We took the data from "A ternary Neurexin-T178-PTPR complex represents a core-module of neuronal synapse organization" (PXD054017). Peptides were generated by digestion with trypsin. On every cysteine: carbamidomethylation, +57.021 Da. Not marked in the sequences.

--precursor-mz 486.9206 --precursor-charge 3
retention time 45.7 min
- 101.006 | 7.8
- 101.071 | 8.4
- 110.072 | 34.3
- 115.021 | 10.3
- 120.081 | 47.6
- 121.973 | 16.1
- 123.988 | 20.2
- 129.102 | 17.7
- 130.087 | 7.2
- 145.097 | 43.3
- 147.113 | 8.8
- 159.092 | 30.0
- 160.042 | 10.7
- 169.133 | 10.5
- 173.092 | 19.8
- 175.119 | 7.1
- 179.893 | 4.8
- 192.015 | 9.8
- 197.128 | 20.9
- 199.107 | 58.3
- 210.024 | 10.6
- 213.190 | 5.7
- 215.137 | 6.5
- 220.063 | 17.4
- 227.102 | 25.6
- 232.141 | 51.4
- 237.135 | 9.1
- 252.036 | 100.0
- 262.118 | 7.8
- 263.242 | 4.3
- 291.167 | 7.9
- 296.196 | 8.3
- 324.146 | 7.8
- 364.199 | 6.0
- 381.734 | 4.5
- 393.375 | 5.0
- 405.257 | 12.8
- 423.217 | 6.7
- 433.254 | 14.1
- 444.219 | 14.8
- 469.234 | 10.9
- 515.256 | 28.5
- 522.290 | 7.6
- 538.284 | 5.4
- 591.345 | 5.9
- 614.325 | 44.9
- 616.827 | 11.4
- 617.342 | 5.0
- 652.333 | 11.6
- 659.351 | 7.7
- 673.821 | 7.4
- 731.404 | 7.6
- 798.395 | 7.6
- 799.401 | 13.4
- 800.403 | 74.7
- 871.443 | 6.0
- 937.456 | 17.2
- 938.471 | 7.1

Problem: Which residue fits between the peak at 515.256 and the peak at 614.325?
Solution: The match is valine (V): gap 99.069, residue mass 99.068.

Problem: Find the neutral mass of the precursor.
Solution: First m/z − 1.00728, then × 3: 1457.740 Da.

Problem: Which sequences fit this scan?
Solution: PEPVVHWVAPDGR (0.99)

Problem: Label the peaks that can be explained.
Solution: 175.12 -> y1, 232.14 -> y2, 444.22 -> y4, 515.26 -> y5, 614.33 -> y6, 800.40 -> y7, 937.46 -> y8, 469.23 -> y8++, 616.83 -> y11++, 227.10 -> b2, 522.29 -> b5, 659.35 -> b6, 199.11 -> a2, 169.13 -> int PV-CO, 197.13 -> int PV, 237.14 -> int VH, 296.20 -> int PVV, 324.15 -> int HW, 433.25 -> int PVVH, 110.07 -> imm H, 159.09 -> imm W

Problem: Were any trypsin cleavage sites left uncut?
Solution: It has none.

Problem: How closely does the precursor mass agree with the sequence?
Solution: Calculated m/z: 486.9211; error: -1.1 ppm.

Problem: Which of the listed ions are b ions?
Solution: b2, b5 and b6.